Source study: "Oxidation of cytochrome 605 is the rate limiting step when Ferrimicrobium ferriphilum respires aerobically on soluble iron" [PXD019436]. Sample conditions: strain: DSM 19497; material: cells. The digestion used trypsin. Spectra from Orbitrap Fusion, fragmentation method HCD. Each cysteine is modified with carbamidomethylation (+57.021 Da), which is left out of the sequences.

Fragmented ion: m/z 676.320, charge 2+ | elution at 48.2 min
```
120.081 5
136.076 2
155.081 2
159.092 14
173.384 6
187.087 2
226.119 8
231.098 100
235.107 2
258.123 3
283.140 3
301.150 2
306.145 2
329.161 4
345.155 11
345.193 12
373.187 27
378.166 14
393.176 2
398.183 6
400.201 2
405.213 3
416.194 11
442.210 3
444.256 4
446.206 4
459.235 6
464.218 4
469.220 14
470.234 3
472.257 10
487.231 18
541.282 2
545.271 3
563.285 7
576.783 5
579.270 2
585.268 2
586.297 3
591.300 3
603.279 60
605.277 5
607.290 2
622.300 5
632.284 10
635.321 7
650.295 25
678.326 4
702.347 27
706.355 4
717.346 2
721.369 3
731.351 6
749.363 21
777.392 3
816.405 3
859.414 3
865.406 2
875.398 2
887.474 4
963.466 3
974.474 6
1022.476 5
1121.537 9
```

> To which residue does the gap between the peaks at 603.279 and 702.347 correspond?
The separation is 99.068, consistent with valine (V) at residue mass 99.068.

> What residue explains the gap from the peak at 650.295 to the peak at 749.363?
Gap: 99.068 | Match: valine (V) | Residue mass: 99.068

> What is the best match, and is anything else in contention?
SAWAAYVPGAFPD (99%)

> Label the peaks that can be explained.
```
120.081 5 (immonium F)
136.076 2 (immonium Y)
155.081 2 (PG internal)
159.092 14 (immonium W)
173.384 6 (?)
187.087 2 (?)
226.119 8 (PGA internal)
231.098 100 (y2+)
235.107 2 (AY internal)
258.123 3 (AW internal)
283.140 3 (?)
301.150 2 (?)
306.145 2 (AAY internal)
329.161 4 (AWA internal)
345.155 11 (b3+)
345.193 12 (?)
373.187 27 (PGAF internal)
378.166 14 (y3+)
393.176 2 (?)
398.183 6 (b4-H2O+)
400.201 2 (AWAA internal)
405.213 3 (AAYV internal)
416.194 11 (b4+)
442.210 3 (?)
444.256 4 (?)
446.206 4 (?)
459.235 6 (a5+)
464.218 4 (?)
469.220 14 (b5-H2O+)
470.234 3 (?)
472.257 10 (?)
487.231 18 (b5+)
541.282 2 (?)
545.271 3 (?)
563.285 7 (?)
576.783 5 (?)
579.270 2 (?)
585.268 2 (y6-H2O+)
586.297 3 (?)
591.300 3 (?)
603.279 60 (y6+)
605.277 5 (?)
607.290 2 (?)
622.300 5 (a6+)
632.284 10 (b6-H2O+)
635.321 7 (?)
650.295 25 (b6+)
678.326 4 (?)
702.347 27 (y7+)
706.355 4 (?)
717.346 2 (?)
721.369 3 (a7+)
731.351 6 (b7-H2O+)
749.363 21 (b7+)
777.392 3 (?)
816.405 3 (?)
859.414 3 (?)
865.406 2 (y8+)
875.398 2 (?)
887.474 4 (?)
963.466 3 (?)
974.474 6 (b10+)
1022.476 5 (?)
1121.537 9 (b11+)
```

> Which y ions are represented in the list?
y2, y3, y6, y7 and y8.